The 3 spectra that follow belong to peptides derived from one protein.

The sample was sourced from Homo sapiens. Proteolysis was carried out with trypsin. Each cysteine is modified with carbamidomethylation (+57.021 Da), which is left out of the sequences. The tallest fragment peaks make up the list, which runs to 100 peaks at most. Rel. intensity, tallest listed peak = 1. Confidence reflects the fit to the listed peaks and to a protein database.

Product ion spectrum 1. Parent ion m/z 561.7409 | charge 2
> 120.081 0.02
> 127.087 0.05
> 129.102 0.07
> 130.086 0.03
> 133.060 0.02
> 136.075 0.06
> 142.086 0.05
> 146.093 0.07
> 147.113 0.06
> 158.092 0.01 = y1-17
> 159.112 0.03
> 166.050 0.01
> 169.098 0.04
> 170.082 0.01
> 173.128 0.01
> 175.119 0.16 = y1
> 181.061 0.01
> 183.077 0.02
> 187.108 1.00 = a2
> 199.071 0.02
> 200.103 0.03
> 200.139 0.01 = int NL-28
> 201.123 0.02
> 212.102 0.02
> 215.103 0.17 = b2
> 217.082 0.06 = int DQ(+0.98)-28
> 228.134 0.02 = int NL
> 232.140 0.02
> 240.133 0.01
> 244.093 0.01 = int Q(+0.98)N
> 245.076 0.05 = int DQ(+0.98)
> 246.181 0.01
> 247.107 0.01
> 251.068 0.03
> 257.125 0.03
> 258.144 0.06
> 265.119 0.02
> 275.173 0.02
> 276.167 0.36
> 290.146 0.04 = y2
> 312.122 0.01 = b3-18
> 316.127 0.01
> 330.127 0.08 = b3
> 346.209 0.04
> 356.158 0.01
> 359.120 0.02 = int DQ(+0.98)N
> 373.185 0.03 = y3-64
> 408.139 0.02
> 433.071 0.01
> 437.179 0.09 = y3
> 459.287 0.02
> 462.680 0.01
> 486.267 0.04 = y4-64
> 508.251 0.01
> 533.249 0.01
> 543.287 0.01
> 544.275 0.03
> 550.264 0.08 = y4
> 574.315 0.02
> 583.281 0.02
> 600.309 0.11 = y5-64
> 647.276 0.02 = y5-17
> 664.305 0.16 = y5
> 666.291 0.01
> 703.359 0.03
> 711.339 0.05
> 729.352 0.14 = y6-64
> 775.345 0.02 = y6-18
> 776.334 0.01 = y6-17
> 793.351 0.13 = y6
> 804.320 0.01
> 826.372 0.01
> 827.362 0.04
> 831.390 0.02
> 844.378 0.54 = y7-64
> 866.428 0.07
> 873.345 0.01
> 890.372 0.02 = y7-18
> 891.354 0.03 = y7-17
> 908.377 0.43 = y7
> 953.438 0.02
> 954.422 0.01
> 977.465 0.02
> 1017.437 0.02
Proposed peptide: DVDQ(+0.98)NLM(+15.99)DR
Probability correct: 99%

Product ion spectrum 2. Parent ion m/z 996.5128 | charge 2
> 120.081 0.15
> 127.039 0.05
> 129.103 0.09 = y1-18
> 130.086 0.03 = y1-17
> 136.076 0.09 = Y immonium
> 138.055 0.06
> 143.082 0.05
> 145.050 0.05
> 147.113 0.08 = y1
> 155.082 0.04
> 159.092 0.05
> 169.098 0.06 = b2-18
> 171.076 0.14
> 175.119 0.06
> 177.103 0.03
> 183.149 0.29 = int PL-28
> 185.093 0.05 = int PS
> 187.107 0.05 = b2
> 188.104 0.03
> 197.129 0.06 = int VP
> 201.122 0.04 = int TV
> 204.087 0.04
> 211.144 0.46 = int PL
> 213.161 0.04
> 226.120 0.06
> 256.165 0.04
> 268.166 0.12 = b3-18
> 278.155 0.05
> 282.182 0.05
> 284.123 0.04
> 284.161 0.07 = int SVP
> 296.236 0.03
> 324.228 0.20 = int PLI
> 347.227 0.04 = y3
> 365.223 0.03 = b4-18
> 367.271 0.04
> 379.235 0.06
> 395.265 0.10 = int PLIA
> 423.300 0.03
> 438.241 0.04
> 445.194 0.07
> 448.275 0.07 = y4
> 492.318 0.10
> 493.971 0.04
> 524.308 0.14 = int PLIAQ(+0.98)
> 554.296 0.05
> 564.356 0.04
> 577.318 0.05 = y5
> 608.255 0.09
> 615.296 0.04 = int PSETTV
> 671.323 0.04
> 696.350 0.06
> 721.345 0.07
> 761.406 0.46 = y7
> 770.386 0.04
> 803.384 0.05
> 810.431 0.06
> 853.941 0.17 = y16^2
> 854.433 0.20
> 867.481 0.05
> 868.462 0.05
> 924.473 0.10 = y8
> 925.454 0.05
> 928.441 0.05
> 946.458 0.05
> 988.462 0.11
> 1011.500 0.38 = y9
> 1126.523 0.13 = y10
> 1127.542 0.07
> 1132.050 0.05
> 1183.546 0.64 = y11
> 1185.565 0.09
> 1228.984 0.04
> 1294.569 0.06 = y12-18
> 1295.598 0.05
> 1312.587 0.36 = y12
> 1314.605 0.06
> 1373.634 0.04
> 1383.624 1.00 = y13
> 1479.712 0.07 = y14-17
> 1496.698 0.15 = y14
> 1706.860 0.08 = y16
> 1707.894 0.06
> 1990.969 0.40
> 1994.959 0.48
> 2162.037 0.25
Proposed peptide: VSVPLIAQ(+0.98)GN(+0.98)SYPSETTVK
Probability correct: 99%

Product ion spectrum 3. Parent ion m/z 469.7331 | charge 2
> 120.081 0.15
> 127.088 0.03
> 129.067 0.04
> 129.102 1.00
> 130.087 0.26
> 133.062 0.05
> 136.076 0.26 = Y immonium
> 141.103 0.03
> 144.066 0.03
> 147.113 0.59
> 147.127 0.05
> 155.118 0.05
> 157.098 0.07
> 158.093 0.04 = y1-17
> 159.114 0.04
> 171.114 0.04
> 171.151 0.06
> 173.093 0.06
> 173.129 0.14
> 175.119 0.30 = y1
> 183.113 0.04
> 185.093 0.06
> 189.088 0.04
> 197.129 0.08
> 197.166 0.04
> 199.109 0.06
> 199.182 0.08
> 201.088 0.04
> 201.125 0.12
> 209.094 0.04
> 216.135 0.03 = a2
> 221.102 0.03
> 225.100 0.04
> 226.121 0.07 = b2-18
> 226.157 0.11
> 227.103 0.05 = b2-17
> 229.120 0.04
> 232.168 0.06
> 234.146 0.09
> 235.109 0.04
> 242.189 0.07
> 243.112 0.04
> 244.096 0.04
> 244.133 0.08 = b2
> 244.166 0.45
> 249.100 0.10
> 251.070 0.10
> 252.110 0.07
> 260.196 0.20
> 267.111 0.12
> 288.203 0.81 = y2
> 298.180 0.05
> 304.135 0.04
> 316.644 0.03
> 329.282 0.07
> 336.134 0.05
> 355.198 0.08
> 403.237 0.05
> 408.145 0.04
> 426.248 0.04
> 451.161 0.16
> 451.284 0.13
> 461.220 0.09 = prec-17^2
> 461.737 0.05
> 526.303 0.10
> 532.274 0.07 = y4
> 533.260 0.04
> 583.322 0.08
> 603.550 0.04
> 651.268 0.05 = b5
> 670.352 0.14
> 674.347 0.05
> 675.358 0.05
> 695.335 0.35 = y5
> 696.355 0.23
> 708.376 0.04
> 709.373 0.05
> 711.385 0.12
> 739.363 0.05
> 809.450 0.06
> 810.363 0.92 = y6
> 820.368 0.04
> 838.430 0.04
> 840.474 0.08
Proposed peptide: KDYEDLR
Probability correct: 99%

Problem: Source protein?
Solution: Laminin subunit gamma-1 (LAMC1, P11047).